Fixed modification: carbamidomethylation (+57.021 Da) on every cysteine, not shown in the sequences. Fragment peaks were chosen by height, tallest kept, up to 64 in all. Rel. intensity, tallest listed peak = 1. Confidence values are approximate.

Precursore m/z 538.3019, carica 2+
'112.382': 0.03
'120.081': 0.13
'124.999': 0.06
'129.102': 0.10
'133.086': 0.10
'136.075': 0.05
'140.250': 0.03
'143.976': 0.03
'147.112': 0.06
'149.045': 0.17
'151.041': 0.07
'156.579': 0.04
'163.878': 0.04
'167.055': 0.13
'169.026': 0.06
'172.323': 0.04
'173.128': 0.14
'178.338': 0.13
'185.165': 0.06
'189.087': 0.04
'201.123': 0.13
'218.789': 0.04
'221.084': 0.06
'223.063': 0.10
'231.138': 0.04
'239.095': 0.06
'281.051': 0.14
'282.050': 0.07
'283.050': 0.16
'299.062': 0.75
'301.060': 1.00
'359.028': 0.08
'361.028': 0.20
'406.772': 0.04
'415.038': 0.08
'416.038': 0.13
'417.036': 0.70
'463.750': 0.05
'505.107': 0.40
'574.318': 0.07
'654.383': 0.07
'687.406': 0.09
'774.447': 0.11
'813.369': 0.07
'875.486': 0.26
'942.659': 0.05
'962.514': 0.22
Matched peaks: 147.11 (y1); 574.32 (y5); 687.41 (y6); 774.45 (y7); 875.49 (y8); 962.51 (y9); 201.12 (b2); 129.10 (y1-H2O); 173.13 (a2)
Match: LSTSLNELAK
Certainty: confident, 99%
PTMs: none; Elemental formula: C46H82N12O17; Calculated mass: 1074.5921 Da; Error: -2.6 ppm; Intensity explained: 18%; Bond coverage: 6 of 9; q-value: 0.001; Stretches of unproven order: N6-A9

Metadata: The sample was prepared from Arabidopsis thaliana. Conditions of this sample: treatment: anti-FLAG immunoprecipitation. The sample was digested using trypsin. Note that the data were acquired on Orbitrap Fusion Lumos with HCD fragmentation.